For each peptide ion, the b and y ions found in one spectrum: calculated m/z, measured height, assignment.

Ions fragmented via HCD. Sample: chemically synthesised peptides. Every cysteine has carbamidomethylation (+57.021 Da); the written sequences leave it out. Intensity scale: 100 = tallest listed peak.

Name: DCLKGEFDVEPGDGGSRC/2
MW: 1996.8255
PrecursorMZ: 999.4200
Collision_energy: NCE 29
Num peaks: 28
179.048 3 y1
276.065 44 b2
335.150 2 y2
389.149 16 b3
422.182 2 y3
479.203 2 y4
517.244 2 b4
536.225 41 y5
574.265 7 b5
651.252 2 y6
703.308 15 b6
708.273 3 y7
805.326 100 y8
850.376 6 b7
861.891 11 y16(2+)
910.399 5 b17(2+)
934.368 24 y9
941.907 16 y17(2+)
965.403 12 b8
1033.437 23 y10
1064.472 6 b9
1148.464 15 y11
1193.514 15 b10
1295.532 19 y12
1424.575 6 y13
1462.615 5 b13
1481.596 49 y14
1609.691 8 y15

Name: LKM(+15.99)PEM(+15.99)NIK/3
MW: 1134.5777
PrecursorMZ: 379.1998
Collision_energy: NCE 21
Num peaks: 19
147.113 4 y1
195.114 1 b3(2+)
242.186 4 b2
260.197 1 y2
308.162 6 b5(2+)
374.189 8 y6(2+)
374.240 3 y3
381.680 1 b6(2+)
389.222 3 b3
438.701 3 b7(2+)
447.707 9 y7(2+)
495.243 1 b8(2+)
511.754 100 y8(2+)
521.275 12 y4
615.317 1 b5
650.318 1 y5
747.371 9 y6
876.395 2 b7
894.406 2 y7

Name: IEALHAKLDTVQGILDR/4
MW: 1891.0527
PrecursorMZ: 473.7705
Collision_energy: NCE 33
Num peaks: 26
175.119 46 y1
202.119 2 y3(2+)
243.134 30 b2
255.154 1 b7(3+)
258.661 3 y4(2+)
282.661 1 b5(2+)
290.146 22 y2
314.171 16 b3
403.230 77 y3
427.255 2 b4
438.769 1 b8(2+)
496.282 5 b9(2+)
516.314 16 y4
546.806 8 b10(2+)
564.314 7 b5
565.314 5 y10(2+)
573.336 100 y5
596.340 3 b11(2+)
635.351 7 b6
688.880 1 b13(2+)
701.394 44 y6
763.446 5 b7
800.462 1 y7
876.530 3 b8
991.557 4 b9
1092.605 1 b10

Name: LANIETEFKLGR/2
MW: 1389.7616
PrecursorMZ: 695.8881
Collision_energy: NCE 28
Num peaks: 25
175.119 5 y1
185.128 17 b2
232.140 14 y2
299.171 61 b3
345.224 16 y3
412.255 13 b4
425.743 3 y7(2+)
473.319 10 y4
490.264 7 y8(2+)
541.298 7 b5
546.806 15 y9(2+)
603.828 73 y10(2+)
620.388 21 y5
639.346 39 y11(2+)
642.346 1 b6
749.430 17 y6
771.388 3 b7
850.478 62 y7
918.457 2 b8
979.521 100 y8
1092.605 24 y9
1159.636 5 b10
1206.648 19 y10
1216.657 1 b11
1277.685 3 y11

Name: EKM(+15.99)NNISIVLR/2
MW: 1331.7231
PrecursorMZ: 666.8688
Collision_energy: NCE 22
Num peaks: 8
175.119 21 y1
258.145 16 b2
387.271 49 y3
587.388 100 y5
602.348 21 y10(2+)
700.472 25 y6
928.557 24 y8
1075.593 91 y9

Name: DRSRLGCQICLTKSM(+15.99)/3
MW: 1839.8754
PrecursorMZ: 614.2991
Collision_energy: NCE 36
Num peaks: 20
166.053 100 y1
253.085 66 y2
258.138 7 b4(2+)
272.135 3 b2
343.191 3 b6(2+)
359.167 2 b3
381.180 14 y3
423.206 8 b7(2+)
482.228 9 y4
487.235 17 b8(2+)
515.268 6 b4
543.777 23 b9(2+)
595.312 4 y5
623.793 50 b10(2+)
680.335 25 b11(2+)
730.858 46 b12(2+)
755.343 9 y6
794.906 57 b13(2+)
838.422 7 b14(2+)
868.427 2 y7

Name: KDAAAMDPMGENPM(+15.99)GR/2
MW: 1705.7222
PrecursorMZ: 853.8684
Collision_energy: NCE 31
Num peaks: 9
175.119 10 y1
244.129 10 b2
315.166 24 b3
386.203 11 b4
457.241 13 b5
588.281 13 b6
703.308 86 b7
1004.429 100 y9
1250.496 13 y11

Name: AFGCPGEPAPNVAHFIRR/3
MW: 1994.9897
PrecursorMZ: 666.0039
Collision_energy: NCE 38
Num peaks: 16
175.119 57 y1
219.113 62 b2
276.134 22 b3
555.320 39 y9(2+)
590.839 10 y10(2+)
639.365 100 y11(2+)
703.886 7 y12(2+)
728.431 4 y5
732.397 20 y13(2+)
780.923 90 y14(2+)
799.469 6 y6
860.939 2 y15(2+)
889.449 11 y16(2+)
1012.580 3 y8
1109.633 6 y9
1277.723 4 y11